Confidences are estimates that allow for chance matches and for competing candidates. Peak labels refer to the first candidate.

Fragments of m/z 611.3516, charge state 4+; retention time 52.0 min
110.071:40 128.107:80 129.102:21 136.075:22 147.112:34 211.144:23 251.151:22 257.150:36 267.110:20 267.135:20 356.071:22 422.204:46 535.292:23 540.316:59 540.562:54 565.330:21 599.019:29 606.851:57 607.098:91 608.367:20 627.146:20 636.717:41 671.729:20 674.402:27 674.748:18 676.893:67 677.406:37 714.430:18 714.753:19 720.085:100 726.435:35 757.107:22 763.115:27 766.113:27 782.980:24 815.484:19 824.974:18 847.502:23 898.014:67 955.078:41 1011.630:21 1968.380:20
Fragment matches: y1 (147.112), y10++ (608.367), y11++ (676.893), y12++ (726.435), y13++ (782.980), y14++ (847.502), y14+++ (565.330), y15++ (898.014), y15+++ (599.019), y16+++ (636.717), y17+++ (674.402), y18+++ (720.085), y19+++ (763.115), b3 (422.204), b4 (535.292), b19+++ (766.113), y1-H2O (129.102), b2-H2O (267.135), a1 (128.107), a2 (257.150), precursor-H2O++++ (606.851), precursor-NH3++++ (607.098), internal-HL (251.151), internal-EH (267.110), immonium H (110.071)
Candidate: [Acetyl]-LEHLITELVHQRDVTRSLIK
Est. probability: 99%
Close rivals: none close
Modifications: acetylation on the N-terminus
Elemental formula: C108H184N32O32
Calculated monoisotopic mass: 2441.3754 Da
Intensity explained: 69%
Precursor neutral mass: 2441.377 Da

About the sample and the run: Derived from Homo sapiens. Proteins were subjected to digestion with trypsin. Fragmentation used: HCD.